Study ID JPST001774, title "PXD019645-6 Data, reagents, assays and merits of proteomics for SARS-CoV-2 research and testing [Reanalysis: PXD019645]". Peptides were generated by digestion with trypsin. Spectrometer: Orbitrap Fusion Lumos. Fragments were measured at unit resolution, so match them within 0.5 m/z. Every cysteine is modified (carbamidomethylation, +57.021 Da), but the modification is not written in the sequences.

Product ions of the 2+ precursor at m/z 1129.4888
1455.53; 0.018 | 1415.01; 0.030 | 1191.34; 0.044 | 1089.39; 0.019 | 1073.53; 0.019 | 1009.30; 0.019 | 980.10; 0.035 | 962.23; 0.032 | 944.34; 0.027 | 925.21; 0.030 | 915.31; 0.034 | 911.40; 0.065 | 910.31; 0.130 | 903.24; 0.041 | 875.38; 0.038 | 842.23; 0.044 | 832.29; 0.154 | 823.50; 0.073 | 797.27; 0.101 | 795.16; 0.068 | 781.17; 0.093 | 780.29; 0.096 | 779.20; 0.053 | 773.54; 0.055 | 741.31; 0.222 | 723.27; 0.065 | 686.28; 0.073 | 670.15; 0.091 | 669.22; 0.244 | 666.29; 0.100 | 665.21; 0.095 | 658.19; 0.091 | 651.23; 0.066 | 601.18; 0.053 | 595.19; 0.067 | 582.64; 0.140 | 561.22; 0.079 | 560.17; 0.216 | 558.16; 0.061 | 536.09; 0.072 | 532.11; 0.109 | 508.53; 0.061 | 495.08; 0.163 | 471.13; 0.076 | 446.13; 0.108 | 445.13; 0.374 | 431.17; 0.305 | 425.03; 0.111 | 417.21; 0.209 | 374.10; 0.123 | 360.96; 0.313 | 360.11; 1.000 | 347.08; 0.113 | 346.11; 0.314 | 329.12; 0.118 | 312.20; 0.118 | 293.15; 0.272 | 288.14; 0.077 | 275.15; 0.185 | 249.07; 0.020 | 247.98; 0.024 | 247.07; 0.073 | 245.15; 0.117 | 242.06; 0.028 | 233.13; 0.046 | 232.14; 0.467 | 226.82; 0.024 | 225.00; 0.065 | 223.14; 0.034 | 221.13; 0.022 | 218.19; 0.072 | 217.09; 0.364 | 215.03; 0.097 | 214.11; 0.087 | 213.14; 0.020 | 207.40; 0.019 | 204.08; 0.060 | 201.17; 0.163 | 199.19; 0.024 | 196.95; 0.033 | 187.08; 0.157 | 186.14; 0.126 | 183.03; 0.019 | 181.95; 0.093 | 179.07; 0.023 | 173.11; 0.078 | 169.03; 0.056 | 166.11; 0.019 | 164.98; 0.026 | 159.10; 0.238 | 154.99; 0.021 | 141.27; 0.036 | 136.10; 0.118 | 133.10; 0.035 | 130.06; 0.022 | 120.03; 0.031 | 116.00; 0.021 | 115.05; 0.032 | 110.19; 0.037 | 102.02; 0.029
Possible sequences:
  ACNVLQSSHLEDYPFDAEY (good, 90%)
Mods: only the fixed ones
Mass error: -0.1 ppm
Share of listed intensity explained: 33%
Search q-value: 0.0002
Explained peaks: 110.19 is imm. H, 120.03 is imm. F, 136.10 is imm. Y, 181.95 is y1+, 204.08 is a2+, 214.11 is b2-H2O+, 232.14 is b2+, 293.15 is y2-H2O+, 329.12 is b3-NH3+, 346.11 is b3+, 417.21 is a4+, 445.13 is b4+, 446.13 is b4+ iso1, 558.16 is b5+, 658.19 is a6+, 669.22 is b6-NH3+, 670.15 is b6-NH3+ iso1, 686.28 is b6+, 723.27 is y6-H2O+, 741.31 is y6+, 773.54 is b7+, 832.29 is a8+